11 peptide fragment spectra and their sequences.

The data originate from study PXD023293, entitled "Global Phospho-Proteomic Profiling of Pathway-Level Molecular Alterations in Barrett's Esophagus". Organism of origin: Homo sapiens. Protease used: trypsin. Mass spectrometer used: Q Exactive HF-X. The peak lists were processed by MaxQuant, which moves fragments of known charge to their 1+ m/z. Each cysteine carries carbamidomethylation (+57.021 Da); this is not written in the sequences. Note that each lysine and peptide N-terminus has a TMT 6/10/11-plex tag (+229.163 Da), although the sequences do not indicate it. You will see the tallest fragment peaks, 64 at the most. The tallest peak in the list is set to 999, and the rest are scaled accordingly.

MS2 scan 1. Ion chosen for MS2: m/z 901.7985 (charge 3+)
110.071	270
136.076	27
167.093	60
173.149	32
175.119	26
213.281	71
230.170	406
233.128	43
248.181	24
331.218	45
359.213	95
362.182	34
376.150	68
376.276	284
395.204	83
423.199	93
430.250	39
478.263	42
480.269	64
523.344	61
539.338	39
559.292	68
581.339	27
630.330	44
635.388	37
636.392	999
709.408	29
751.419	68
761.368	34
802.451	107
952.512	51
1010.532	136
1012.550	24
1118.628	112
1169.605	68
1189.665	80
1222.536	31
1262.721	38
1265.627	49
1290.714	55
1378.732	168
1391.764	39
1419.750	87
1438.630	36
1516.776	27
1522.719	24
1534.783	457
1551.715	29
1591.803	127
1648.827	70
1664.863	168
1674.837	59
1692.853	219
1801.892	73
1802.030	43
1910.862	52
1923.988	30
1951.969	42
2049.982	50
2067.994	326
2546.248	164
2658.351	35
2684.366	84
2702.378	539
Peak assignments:
* 376.276 = y1
* 539.338 = y2
* 636.392 = y3
* 751.419 = y4
* 1169.605 = y8
* 359.213 = b1
* 430.250 = b2
* 559.292 = b3
* 630.330 = b4
* 761.368 = b5
* 1118.628 = b6
* 1189.665 = b7
* 1290.714 = b8
* 1419.750 = b9
* 1534.783 = b10
* 1591.803 = b11
* 1692.853 = b12
* 2067.994 = b15
* 1516.776 = b10-H2O
* 1674.837 = b12-H2O
* 2049.982 = b15-H2O
* 331.218 = a1
* 1262.721 = a8
* 1391.764 = a9
* 1664.863 = a12
* 376.150 = internal PYD
* 136.076 = imm Y
* 230.170 = intact tag
Candidate: EAEAMKATEDGTPYDPYK (confident, 99%)
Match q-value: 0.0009; Precursor neutral mass: 2702.374 Da

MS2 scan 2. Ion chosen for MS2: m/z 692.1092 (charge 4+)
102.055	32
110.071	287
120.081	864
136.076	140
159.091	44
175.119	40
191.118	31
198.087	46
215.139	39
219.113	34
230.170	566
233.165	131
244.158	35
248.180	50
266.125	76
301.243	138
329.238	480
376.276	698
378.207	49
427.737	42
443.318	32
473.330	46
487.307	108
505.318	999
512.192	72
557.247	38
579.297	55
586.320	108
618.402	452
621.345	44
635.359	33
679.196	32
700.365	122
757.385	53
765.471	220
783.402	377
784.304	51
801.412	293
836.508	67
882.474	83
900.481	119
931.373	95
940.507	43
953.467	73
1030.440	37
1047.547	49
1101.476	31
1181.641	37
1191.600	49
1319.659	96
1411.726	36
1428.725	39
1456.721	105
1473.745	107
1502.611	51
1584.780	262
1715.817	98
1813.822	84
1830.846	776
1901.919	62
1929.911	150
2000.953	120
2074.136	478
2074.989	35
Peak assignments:
* 376.276 = y1
* 505.318 = y2
* 618.402 = y3
* 765.471 = y4
* 836.508 = y5
* 1181.641 = y8
* 329.238 = b1
* 586.320 = b3
* 700.365 = b4
* 801.412 = b5
* 900.481 = b6
* 1047.547 = b7
* 1191.600 = b9
* 1319.659 = b10
* 1456.721 = b11
* 1584.780 = b12
* 1715.817 = b13
* 1830.846 = b14
* 1929.911 = b15
* 2000.953 = b16
* 487.307 = y2-H2O
* 244.158 = y2-H2O^2
* 783.402 = b5-H2O
* 882.474 = b6-H2O
* 1813.822 = b14-NH3
* 301.243 = a1
* 1428.725 = a11
* 1901.919 = a15
* 191.118 = internal AF-CO
* 219.113 = internal AF
* 266.125 = internal QH
* 512.192 = internal HQMD
* 102.055 = imm E
* 110.071 = imm H
* 120.081 = imm F
* 230.170 = intact tag
Candidate: VPCNTVFGSQHQMDVAFLEK (confident, 99%)
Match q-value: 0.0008; Precursor neutral mass: 2764.408 Da

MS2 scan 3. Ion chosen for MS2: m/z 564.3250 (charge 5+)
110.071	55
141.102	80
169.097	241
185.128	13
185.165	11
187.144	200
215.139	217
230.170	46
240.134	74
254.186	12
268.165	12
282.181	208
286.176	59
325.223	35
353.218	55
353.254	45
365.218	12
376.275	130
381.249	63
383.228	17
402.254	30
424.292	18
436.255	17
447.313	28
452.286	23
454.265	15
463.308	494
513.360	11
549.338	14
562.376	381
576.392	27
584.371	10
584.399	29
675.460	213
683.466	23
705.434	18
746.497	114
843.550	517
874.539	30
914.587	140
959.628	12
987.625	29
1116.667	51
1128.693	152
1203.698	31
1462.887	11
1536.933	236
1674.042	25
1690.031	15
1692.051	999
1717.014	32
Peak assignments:
* 376.275 = y1
* 447.313 = y2
* 584.371 = y3
* 513.360 = b3
* 584.399 = b4
* 683.466 = b5
* 1717.014 = b13
* 110.071 = imm H
* 230.170 = intact tag
Candidate: AVLAVHPDKAAGQPYEQHAK (probable, 90%)
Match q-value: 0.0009; Precursor neutral mass: 2816.589 Da

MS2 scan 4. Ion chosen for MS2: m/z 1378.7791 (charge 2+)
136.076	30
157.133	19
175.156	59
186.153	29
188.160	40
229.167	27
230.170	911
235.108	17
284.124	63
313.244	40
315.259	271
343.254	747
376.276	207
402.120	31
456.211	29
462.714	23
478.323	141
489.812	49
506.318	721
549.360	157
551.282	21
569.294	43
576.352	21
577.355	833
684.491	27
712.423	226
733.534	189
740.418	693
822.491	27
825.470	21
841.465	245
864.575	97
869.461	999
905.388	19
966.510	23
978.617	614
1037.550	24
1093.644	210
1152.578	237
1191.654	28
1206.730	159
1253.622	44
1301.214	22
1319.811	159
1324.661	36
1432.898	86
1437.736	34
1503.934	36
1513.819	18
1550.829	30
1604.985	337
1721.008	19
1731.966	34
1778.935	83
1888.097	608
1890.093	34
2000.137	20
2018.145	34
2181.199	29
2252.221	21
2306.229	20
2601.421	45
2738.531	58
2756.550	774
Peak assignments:
* 376.276 = y1
* 733.534 = y2
* 864.575 = y3
* 978.617 = y4
* 1093.644 = y5
* 1206.730 = y6
* 1319.811 = y7
* 1432.898 = y8
* 1503.934 = y9
* 1604.985 = y10
* 1888.097 = y13
* 343.254 = b1
* 506.318 = b2
* 577.355 = b3
* 740.418 = b4
* 869.461 = b5
* 966.510 = b6
* 1037.550 = b7
* 1152.578 = b8
* 1253.622 = b9
* 1324.661 = b10
* 1437.736 = b11
* 1550.829 = b12
* 1778.935 = b14
* 315.259 = a1
* 478.323 = a2
* 549.360 = a3
* 712.423 = a4
* 841.465 = a5
* 2756.550 = prec
* 235.108 = internal YA
* 284.124 = internal PAD
* 456.211 = internal PADTA
* 569.294 = internal PADTAL
* 136.076 = imm Y
* 230.170 = intact tag
Candidate: LYAYEPADTALLLDNMKK (confident, 99%)
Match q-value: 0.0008; Precursor neutral mass: 2755.544 Da

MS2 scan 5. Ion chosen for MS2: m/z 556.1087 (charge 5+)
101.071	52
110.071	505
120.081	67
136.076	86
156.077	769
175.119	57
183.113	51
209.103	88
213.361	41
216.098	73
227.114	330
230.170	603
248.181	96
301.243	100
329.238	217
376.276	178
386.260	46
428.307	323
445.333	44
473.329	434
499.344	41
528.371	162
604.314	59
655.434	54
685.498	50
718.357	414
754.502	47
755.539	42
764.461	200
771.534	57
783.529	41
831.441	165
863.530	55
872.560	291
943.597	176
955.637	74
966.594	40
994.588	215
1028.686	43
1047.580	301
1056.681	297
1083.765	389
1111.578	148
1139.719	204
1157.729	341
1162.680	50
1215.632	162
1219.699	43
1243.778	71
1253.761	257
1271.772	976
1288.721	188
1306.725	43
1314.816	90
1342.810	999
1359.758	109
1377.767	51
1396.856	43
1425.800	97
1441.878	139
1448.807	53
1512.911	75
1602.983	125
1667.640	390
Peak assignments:
* 376.276 = y1
* 473.329 = y2
* 1215.632 = y8
* 994.588 = b7
* 1162.680 = b9
* 1219.699 = b10
* 1306.725 = b11
* 1377.767 = b12
* 1448.807 = b13
* 1111.578 = y7-NH3
* 1288.721 = b11-H2O
* 1359.758 = b12-H2O
* 966.594 = a7
* 101.071 = imm Q
* 110.071 = imm H
* 120.081 = imm F
* 230.170 = intact tag
Candidate: IILNSHSPAGSAAISQQDFHPK (probable, 90%)
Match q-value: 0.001; Precursor neutral mass: 2775.507 Da

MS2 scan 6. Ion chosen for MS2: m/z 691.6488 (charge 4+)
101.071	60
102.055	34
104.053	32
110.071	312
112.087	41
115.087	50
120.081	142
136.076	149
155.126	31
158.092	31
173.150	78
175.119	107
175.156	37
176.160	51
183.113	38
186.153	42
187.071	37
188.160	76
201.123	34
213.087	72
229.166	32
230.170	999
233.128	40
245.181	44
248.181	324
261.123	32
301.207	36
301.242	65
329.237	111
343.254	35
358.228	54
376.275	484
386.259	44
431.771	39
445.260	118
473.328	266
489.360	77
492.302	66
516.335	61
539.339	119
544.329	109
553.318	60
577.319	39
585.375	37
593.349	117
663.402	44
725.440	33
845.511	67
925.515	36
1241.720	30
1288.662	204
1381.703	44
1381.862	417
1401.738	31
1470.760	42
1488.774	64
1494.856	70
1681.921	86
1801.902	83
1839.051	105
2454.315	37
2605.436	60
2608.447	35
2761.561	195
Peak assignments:
* 376.275 = y1
* 539.339 = y2
* 725.440 = y4
* 925.515 = y6
* 1494.856 = y9
* 329.237 = b1
* 492.302 = b2
* 593.349 = b3
* 431.771 = b5^2
* 1839.051 = b11
* 845.511 = b5-NH3
* 553.318 = b7-NH3^2
* 301.242 = a1
* 102.055 = imm E
* 112.087 = imm R-NH3
* 120.081 = imm F
* 136.076 = imm Y
* 230.170 = intact tag
Candidate: VYTIRPYFPKDEASVYK (confident, 99%)
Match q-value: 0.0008; Precursor neutral mass: 2762.566 Da

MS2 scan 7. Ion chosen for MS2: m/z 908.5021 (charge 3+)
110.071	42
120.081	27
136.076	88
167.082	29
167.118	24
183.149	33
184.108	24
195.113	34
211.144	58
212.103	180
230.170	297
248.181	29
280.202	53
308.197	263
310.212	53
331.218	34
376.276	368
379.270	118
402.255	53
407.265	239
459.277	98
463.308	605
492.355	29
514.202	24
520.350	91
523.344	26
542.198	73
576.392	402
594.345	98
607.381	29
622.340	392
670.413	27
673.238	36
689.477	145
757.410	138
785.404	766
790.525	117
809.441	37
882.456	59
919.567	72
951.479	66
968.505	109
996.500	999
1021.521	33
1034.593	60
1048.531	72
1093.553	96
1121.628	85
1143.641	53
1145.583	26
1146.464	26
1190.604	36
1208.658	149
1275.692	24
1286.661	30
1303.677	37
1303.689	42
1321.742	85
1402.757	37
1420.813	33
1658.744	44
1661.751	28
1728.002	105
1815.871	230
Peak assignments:
* 376.276 = y1
* 463.308 = y2
* 576.392 = y3
* 689.477 = y4
* 790.525 = y5
* 919.567 = y6
* 1034.593 = y7
* 1121.628 = y8
* 1208.658 = y9
* 1321.742 = y10
* 1420.813 = y11
* 1728.002 = y14
* 331.218 = b1
* 402.255 = b2
* 459.277 = b3
* 622.340 = b4
* 785.404 = b5
* 882.456 = b6
* 996.500 = b7
* 1093.553 = b8
* 1190.604 = b9
* 1303.689 = b10
* 1402.757 = b11
* 1286.661 = b10-NH3
* 594.345 = a4
* 757.410 = a5
* 968.505 = a7
* 1275.692 = a10
* 167.118 = internal PP-CO
* 183.149 = internal PL-CO
* 184.108 = internal PN-CO
* 195.113 = internal PP
* 211.144 = internal PL
* 212.103 = internal PN
* 308.197 = internal PPL
* 310.212 = internal PLV
* 407.265 = internal PPLV
* 520.350 = internal PPLVL
* 607.381 = internal PPLVLS
* 136.076 = imm Y
* 230.170 = intact tag
Candidate: TAGYYPNPPLVLSSDETLISK (confident, 99%)
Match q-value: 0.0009; Precursor neutral mass: 2722.484 Da

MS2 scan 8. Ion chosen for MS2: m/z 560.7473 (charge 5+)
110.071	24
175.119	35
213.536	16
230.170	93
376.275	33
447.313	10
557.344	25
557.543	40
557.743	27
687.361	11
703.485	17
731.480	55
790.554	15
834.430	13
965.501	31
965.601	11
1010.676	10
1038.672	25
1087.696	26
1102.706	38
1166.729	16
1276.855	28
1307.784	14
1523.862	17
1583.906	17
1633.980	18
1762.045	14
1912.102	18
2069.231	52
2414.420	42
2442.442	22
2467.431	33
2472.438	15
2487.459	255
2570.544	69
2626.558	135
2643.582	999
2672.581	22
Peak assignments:
* 376.275 = y1
* 790.554 = y3
* 1276.855 = y5
* 1633.980 = y8
* 1762.045 = y9
* 2069.231 = y12
* 731.480 = b3
* 1038.672 = b6
* 1166.729 = b7
* 1523.862 = b10
* 703.485 = a3
* 1010.676 = a6
* 557.344 = prec-NH3^5
* 230.170 = intact tag
* 557.543 = prec-NH3^5+i
* 557.743 = prec-NH3^5+2i
Candidate: SGKPPLQNNEKEGKK (probable, 90%)
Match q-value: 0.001; Precursor neutral mass: 2798.700 Da

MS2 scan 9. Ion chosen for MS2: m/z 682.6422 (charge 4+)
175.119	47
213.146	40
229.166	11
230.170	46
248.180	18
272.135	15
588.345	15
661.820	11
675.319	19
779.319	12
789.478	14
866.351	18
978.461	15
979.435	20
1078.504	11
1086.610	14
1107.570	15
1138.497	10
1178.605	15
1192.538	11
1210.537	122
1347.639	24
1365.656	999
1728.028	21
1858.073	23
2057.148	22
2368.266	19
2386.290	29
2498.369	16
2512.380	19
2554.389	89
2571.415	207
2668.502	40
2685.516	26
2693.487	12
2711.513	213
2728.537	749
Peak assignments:
* 175.119 = y1
* 789.478 = y4
* 1086.610 = y7
* 1728.028 = y10
* 2057.148 = y13
* 2368.266 = y16-NH3
* 230.170 = intact tag
Candidate: LQAEAEEQKRPAEEQKR (probable, 90%)
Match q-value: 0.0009; Precursor neutral mass: 2726.540 Da

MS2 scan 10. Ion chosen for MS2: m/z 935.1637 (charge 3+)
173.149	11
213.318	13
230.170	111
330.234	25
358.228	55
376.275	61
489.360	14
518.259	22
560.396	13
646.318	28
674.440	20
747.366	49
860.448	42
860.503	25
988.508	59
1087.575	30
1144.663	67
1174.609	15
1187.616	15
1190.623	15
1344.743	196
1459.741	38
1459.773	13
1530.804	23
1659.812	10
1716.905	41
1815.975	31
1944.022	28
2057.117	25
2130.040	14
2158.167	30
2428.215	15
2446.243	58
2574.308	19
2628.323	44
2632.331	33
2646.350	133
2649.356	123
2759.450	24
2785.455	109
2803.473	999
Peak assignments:
* 376.275 = y1
* 489.360 = y2
* 560.396 = y3
* 674.440 = y4
* 860.503 = y6
* 1144.663 = y8
* 1344.743 = y10
* 1459.773 = y11
* 1716.905 = y14
* 1815.975 = y15
* 1944.022 = y16
* 2057.117 = y17
* 2158.167 = y18
* 2446.243 = y20
* 358.228 = b1
* 518.259 = b2
* 646.318 = b3
* 747.366 = b4
* 860.448 = b5
* 988.508 = b6
* 1087.575 = b7
* 1174.609 = b8
* 1459.741 = b11
* 1659.812 = b13
* 2130.040 = b17
* 2428.215 = b20
* 330.234 = a1
* 2803.473 = prec
* 230.170 = intact tag
Candidate: QCQTLQVSVADAEQRGENALK (confident, 99%)
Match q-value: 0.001; Precursor neutral mass: 2802.469 Da

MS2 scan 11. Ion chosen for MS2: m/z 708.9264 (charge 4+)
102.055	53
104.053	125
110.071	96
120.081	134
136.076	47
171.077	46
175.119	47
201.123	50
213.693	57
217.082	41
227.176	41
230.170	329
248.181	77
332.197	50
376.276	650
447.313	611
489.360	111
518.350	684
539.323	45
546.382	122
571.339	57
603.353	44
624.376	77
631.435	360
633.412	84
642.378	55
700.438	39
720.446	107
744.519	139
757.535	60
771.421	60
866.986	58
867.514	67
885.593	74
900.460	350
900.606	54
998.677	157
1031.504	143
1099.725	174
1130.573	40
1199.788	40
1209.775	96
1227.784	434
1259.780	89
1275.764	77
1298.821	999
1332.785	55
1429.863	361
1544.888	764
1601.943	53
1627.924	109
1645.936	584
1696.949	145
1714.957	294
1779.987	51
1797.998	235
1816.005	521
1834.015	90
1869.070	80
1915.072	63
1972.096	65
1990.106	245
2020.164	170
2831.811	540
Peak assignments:
* 376.276 = y1
* 447.313 = y2
* 518.350 = y3
* 631.435 = y4
* 744.519 = y5
* 900.606 = y7
* 757.535 = b3
* 885.593 = b4
* 998.677 = b5
* 1099.725 = b6
* 1227.784 = b7
* 1298.821 = b8
* 1429.863 = b9
* 1544.888 = b10
* 1645.936 = b11
* 866.986 = b12^2
* 1834.015 = b13
* 1990.106 = b15
* 1209.775 = b7-H2O
* 1627.924 = b11-H2O
* 1714.957 = b12-H2O
* 1816.005 = b13-H2O
* 1915.072 = b14-H2O
* 1972.096 = b15-H2O
* 1199.788 = a7
* 201.123 = internal TV
* 217.082 = internal DT
* 227.176 = internal LL
* 104.053 = imm M
* 230.170 = intact tag
Candidate: KAVQLTQAMDTSTVGVLLAAK (confident, 99%)
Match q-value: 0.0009; Precursor neutral mass: 2831.676 Da